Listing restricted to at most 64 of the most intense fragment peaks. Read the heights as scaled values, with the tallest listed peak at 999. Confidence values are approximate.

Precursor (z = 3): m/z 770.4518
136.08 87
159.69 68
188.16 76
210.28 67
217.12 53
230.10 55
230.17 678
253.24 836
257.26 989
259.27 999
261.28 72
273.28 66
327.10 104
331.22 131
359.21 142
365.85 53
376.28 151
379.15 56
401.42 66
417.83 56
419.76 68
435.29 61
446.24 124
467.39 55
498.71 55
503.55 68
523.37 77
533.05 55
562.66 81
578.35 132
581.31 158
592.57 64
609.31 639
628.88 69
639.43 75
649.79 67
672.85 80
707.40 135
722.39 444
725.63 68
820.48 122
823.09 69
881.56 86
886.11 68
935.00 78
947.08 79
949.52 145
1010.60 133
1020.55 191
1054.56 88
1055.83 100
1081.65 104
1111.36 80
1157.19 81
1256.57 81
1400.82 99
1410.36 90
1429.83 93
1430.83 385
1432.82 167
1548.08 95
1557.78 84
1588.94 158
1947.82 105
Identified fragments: 230.17 tag ion, 609.31 b3, 722.39 b4, 1020.55 y7, 581.31 a3, 376.28 y1, 949.52 y6, 359.21 b1, 707.40 y4, 578.35 y3, 331.22 a1, 446.24 b2, 820.48 y5, 136.08 immonium Y, 881.56 internal PLK(tmt)AEI
Top hit: (tmt)-ESYIPLK(tmt)AEIEAMK(tmt)
Confidence in the match: 0.99
Chemical formula: C97[13C]12H180N19[15N]3O29S
Share of listed intensity explained: 33%
Bond coverage: 10 of 13
Neutral mass: 2308.334 Da
Residues the ladder does not order: P5-K7, A12-M13

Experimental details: Taxon: Mytilus galloprovincialis. Conditions of this sample: run type: fraction series; material: gills; mixed conditions: control, solvent control (acetone) and TDCPP 10 µg/L at 7 and 28 days; extract: high pH reversed-phase peptide fraction; fraction: fraction 6. Digestion enzyme: trypsin. Source instrument: LTQ Orbitrap Elite.